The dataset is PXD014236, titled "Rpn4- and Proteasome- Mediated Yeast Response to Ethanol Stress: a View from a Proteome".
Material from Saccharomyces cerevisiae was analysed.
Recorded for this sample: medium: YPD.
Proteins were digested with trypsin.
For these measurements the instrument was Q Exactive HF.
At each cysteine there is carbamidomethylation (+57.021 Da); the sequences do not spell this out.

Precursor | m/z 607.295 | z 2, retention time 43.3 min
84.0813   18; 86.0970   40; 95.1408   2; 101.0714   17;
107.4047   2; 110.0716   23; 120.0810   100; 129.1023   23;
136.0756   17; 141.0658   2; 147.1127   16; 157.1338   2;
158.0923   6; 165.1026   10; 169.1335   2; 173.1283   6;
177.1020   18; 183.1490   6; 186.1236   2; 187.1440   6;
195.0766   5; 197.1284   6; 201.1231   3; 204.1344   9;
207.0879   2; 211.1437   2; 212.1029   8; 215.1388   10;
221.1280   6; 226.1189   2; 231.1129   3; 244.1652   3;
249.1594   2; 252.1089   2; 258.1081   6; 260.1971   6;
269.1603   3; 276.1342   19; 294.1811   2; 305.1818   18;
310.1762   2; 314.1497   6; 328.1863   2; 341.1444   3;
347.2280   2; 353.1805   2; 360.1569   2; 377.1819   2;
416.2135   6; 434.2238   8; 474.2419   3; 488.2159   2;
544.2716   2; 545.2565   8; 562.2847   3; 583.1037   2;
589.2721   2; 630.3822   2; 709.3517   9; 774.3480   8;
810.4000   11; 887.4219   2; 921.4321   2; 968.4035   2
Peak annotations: 147.11 (y1 +K), 204.13 (y2 +G), 305.18 (y3 +T), 434.22 (y4 +E), 562.28 (y5 +Q), 709.35 (y6 +F), 810.40 (y7 +T), 276.13 (b3 +AGF), 129.10 (y1-H2O), 186.12 (y2-H2O), 416.21 (y4-H2O), 544.27 (y5-H2O), 545.26 (y5-NH3), 921.43 (y8-NH3), 488.22 (b5-NH3), 101.07 (a2), 258.11 (internal-QE), 377.18 (internal-FQT), 84.08 (imm. K-NH3), 120.08 (imm. F)
Hits:
- AGFQTFQETGK, 0.99
Molecular formula: C54H80N14O18
Monoisotopic mass: 1212.5775 Da
Backbone bonds with an ion: 8 of 10
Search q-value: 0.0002
Protein: Homoisocitrate dehydrogenase, mitochondrial (LYS12, P40495)
Neutral mass: 1212.575 Da
Cleavage: one end was not made by the enzyme
Order not fixed by the main ion series: A1-F3